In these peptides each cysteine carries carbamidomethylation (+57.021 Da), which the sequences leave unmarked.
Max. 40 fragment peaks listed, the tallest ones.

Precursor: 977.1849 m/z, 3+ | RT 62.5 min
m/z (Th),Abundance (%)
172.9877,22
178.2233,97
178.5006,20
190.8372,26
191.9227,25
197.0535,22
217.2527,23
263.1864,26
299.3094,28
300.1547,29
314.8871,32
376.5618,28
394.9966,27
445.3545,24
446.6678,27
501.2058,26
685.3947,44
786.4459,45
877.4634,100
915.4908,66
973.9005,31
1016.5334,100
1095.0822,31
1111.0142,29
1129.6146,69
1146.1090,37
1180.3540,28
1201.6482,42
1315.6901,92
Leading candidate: DALPMLTSTQKWESVLLTETPEKVGR
Confidence: 0.90
Runners-up: nothing close
Chemical formula: C129H213N33O42S | Precursor error: +2.1 ppm | Bonds covered: 7 of 25 | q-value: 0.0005 | Protein match: Galactofuranosyltransferase GlfT2 (glfT2, A0R628) | Measured neutral mass: 2928.533 Da | Stretches of unproven order: D1-L3, P4-M5, L6-L16, P21-R26
Assignments: y9 at 1016.5334, y23 3+ at 877.4634, y23 2+ at 1315.6901, y10 at 1129.6146, y8 at 915.4908, y7 at 786.4459, y6 at 685.3947, y21 2+ at 1201.6482, b3 at 300.1547

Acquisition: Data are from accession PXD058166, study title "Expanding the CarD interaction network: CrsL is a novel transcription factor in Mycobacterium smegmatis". Sample organism: Mycolicibacterium smegmatis. The sample: material: cells; genotype: CarD-FLAG; treatment: anhydrotetracycline induction; dose: 1 ng/mL anhydrotetracycline; time: stationary phase (24 h); medium: Middlebrook 7H9 with 0.2% glycerol and 0.05% Tween 80; extract: anti-FLAG immunoprecipitation eluate. Proteins were cut into peptides with trypsin. Spectra were recorded on Orbitrap Fusion Lumos using HCD fragmentation.